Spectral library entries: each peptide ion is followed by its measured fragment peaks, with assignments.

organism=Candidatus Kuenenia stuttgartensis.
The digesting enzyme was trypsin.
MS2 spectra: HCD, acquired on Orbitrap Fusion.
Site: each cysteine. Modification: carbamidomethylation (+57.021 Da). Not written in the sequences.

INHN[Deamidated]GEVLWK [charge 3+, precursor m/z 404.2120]
120.99 <15> 129.10 <34>[y1-H2O] 130.07 <7> 130.09 <37>[y1-NH3]
132.08 <9> 141.10 <27> 147.11 <57>[y1] 159.09 <100>[imm(W)]
170.06 <16> 173.47 <9> 177.04 <13> 177.10 <7>
178.05 <95> 179.04 <12> 185.17 <7> 187.09 <13>
207.09 <7> 224.12 <8>[internal-NH-CO] 235.08 <41> 252.11 <52>[internal-NH]
253.09 <15>[internal-HN[Deamidated]] 272.18 <20>[internal-LW-CO] 286.14 <7>[internal-GEV] 288.17 <33>
298.16 <14> 300.17 <19>[internal-LW] 302.10 <10>[internal-N[Deamidated]GE] 310.12 <8>[internal-HN[Deamidated]G]
315.18 <8>[y2-H2O] 316.17 <25>[y2-NH3] 333.19 <100>[y2] 348.17 <8>[b3-NH3]
350.11 <9> 365.20 <19>[b3] 367.14 <14>[internal-NHN[Deamidated]] 401.17 <9>[internal-N[Deamidated]GEV]
407.13 <6> 411.16 <7> 421.15 <7> 424.16 <9>[internal-NHN[Deamidated]G]
439.16 <17>[internal-HN[Deamidated]GE] 446.28 <42>[y3] 520.22 <9>[b5-NH3] 525.21 <8>
535.19 <6> 536.18 <13> 537.24 <9>[b5] 538.23 <6>
545.35 <14>[y4] 553.20 <22> 631.25 <6> 634.26 <7>
635.24 <10> 638.29 <6>[a6] 648.28 <7>[b6-H2O] 649.26 <10>[b6-NH3]
651.31 <6> 652.27 <17> 666.29 <28>[b6] 731.41 <12>[y6]
747.35 <7>[b7-H2O] 748.33 <7>[b7-NH3] 765.36 <16>[b7] 846.44 <10>[y7]
P(correct): 98%

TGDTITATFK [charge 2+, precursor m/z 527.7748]
120.08 <11>[imm(F)] 129.07 <9> 129.10 <42>[y1-H2O] 130.07 <26>
130.09 <15>[y1-NH3] 131.08 <33>[a2] 133.06 <35> 134.05 <17>
136.08 <100> 147.11 <26>[y1] 155.08 <19> 159.08 <53>[b2]
159.09 <17> 171.15 <26> 173.09 <30> 173.13 <10>
178.05 <12> 187.15 <10> 198.09 <11> 199.15 <12>
201.09 <29> 201.12 <16> 207.11 <11> 213.16 <11>
216.10 <13> 217.08 <14> 227.07 <20> 237.12 <79>
240.10 <20> 244.09 <54> 245.08 <46> 256.09 <13>[b3-H2O]
262.10 <20> 265.12 <28> 274.10 <47>[b3] 274.12 <10>
275.21 <11> 282.18 <13> 292.13 <22> 294.18 <29>[y2]
338.10 <10> 355.13 <10> 356.11 <20> 357.14 <22>[b4-H2O]
372.15 <20> 373.14 <13> 375.15 <21>[b4] 393.18 <21>
395.23 <30>[y3] 462.20 <13> 466.27 <23>[y4] 480.21 <15>
567.32 <95>[y5] 648.28 <10> 677.35 <32> 680.40 <55>[y6]
781.45 <55>[y7] 790.43 <39> 878.47 <13>[y8-H2O] 881.45 <11>
896.48 <60>[y8] 935.49 <10>[y9-H2O] 946.53 <22> 953.50 <48>[y9]
P(correct): 99%

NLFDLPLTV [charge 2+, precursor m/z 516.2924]
123.06 <15> 123.24 <16> 130.83 <14> 139.12 <16>
147.86 <16> 147.86 <25> 147.87 <30> 147.87 <16>
147.88 <16> 148.03 <14> 148.03 <15> 148.24 <15>
158.06 <16> 158.07 <14> 158.07 <14> 158.29 <19>
169.15 <14> 169.36 <14> 169.39 <14> 178.05 <36>
181.45 <18> 181.45 <15> 195.14 <17> 195.14 <15>
200.14 <100>[a2] 201.12 <18>[y2-H2O] 210.03 <18> 210.44 <16>
210.44 <17> 210.59 <14> 210.73 <18> 211.15 <16>
212.02 <16> 219.13 <76>[y2] 227.61 <17> 227.61 <15>
227.90 <14> 227.92 <14> 228.14 <35>[b2] 246.96 <15>
246.97 <15> 246.97 <14> 246.98 <14> 247.37 <14>
268.91 <17> 293.91 <17> 294.40 <15> 312.19 <21>[internal-PLT]
322.56 <16> 322.96 <15> 355.63 <14> 356.23 <15>
375.20 <14>[b3] 376.19 <14>[internal-LFD] 394.07 <17> 394.74 <14>
411.26 <36>[y4-H2O] 429.27 <16>[y4] 439.07 <14> 490.23 <37>[b4]
492.78 <17> 558.29 <17> 603.32 <32>[b5] 700.37 <14>[b6]
P(correct): 98%